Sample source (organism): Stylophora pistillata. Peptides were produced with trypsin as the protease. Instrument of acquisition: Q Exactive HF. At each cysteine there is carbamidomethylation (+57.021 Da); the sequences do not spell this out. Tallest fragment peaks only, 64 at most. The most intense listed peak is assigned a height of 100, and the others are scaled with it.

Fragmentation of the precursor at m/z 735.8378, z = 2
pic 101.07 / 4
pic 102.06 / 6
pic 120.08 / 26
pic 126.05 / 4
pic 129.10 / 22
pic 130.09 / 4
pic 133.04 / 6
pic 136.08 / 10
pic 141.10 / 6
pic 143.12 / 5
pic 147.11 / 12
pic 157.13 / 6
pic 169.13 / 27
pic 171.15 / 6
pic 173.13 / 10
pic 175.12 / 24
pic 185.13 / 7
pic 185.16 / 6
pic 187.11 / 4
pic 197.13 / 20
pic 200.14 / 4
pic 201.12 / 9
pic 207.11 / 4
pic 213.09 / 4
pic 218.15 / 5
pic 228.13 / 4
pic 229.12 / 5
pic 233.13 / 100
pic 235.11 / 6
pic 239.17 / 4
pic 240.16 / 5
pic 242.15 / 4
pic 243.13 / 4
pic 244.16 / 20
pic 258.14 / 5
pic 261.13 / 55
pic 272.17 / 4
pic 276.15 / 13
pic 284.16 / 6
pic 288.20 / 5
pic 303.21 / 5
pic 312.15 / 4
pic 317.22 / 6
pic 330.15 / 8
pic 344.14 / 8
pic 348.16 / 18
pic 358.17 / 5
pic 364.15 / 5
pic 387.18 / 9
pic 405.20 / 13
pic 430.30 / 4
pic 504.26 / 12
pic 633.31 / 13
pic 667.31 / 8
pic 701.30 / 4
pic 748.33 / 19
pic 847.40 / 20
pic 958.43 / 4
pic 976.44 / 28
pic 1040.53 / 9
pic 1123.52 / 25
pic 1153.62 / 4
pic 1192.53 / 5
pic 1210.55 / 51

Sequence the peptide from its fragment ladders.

Taking the precursor at m/z 735.8378 with its charge of 2+, we get a neutral mass of 1469.661 Da.

y series (read from the C-terminus; start 19.018, water plus a proton):
y1 147.11: +128.09 = K
y2 276.15: +129.04 = E
y3 405.20: +129.05 = E
y4 504.26: +99.06 = V
y5 633.31: +129.05 = E
y6 748.33: +115.02 = D
y7 847.40: +99.07 = V
y8 976.44: +129.04 = E
y9 1123.52: +147.08 = F
y10 1210.55: +87.03 = S
End of the y ladder to MH+: 260.12 = possibly L/I + M(+15.99), or P + Y (order not shown)

b series | from N-terminus | start H+ (1.007):
b2 261.13: +260.12 = possibly L/I + M(+15.99), or P + Y (order not shown)
b3 348.16: +87.03 = S

That gives [260.12]SFEVDEVEEK; these steps do not settle the rest.

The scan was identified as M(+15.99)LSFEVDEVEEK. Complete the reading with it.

260.12 = M(+15.99)L (calculated 260.119)
Whole peptide: calculated 1469.660 Da, measured 1469.661.

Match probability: 99%
Marked peaks: 147.11 y1; 276.15 y2; 405.20 y3; 504.26 y4; 633.31 y5; 748.33 y6; 847.40 y7; 976.44 y8; 1123.52 y9; 1210.55 y10; 261.13 b2; 348.16 b3; 129.10 y1-H2O; 130.09 y1-NH3; 258.14 y2-H2O; 387.18 y3-H2O; 958.43 y8-H2O; 1192.53 y10-H2O; 197.13 b2-CH4SO; 284.16 b3-CH4SO; 330.15 b3-H2O; 233.13 a2; 173.13 internal LS-CO; 201.12 internal LS; 207.11 internal SF-CO; 229.12 internal EV; 235.11 internal SF; 344.14 internal EVD; 364.15 internal SFE; 102.06 imm(E); 120.08 imm(F)